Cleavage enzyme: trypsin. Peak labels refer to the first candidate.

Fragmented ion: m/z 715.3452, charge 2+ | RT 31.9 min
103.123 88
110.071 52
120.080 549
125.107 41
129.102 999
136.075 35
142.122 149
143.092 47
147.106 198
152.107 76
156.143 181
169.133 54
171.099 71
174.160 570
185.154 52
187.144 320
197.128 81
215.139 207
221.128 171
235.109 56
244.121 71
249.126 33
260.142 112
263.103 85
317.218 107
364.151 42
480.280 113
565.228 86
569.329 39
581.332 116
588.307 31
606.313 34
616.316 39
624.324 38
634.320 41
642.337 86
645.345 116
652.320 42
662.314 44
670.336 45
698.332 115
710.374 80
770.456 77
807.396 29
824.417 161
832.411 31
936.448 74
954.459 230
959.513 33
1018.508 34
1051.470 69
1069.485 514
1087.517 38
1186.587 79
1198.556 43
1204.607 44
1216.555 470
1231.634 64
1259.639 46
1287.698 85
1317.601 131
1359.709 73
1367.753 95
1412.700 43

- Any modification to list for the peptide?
  No, nothing to report.

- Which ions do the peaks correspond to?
  317.218 -> y3, 480.280 -> y4, 581.332 -> y5, 710.374 -> y6, 824.417 -> y7, 215.139 -> b2, 129.102 -> y1-18, 807.396 -> y7-17, 1051.470 -> y9-17, 197.128 -> b2-18, 187.144 -> a2, 364.151 -> internal TFD, 120.080 -> imm(F), 136.075 -> imm(Y)

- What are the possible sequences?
  LTFDENETYGIK (near certain, 99%)

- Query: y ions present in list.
  y3, y4, y5, y6 and y7.

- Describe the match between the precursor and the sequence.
  The expected m/z is 715.3459, making the error -1.0 ppm.

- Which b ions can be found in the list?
  b2.